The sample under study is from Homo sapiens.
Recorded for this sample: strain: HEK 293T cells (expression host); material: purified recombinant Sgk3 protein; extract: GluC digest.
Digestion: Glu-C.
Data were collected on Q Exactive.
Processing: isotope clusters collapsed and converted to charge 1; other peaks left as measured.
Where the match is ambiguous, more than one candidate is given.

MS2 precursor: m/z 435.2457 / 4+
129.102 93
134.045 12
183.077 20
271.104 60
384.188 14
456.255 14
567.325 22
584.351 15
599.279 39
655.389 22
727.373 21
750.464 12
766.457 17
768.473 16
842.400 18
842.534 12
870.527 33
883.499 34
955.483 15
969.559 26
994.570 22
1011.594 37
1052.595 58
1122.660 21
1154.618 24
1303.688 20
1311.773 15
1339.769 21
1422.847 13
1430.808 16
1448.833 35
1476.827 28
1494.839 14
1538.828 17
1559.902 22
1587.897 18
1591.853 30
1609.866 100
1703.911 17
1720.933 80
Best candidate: KALRDAKLDKSQIHD
Reliability: 0.99
PTMs: none
Elemental formula: C74H128N24O24
Precursor mass error: +0.2 ppm
Source protein: Heat shock cognate 71 kDa protein (HSPA8, P11142)
Measured neutral mass: 1736.954 Da
Peptide ends: one end was not made by the enzyme
Order not fixed by the main ion series: L3-D5, S11-Q12
What each peak is: 134.045 y1, 271.104 y2, 384.188 y3, 456.255 ALRD internal, 567.325 b5-NH3, 584.351 b5, 599.279 y5, 655.389 b6, 727.373 y6, 766.457 b7-NH3, 842.400 y7, 955.483 y8, 994.570 b9-NH3, 1011.594 b9, 1122.660 b10-NH3, 1154.618 y10, 1538.828 y13, 1587.897 b14-NH3, 1591.853 y14-H2O, 1609.866 y14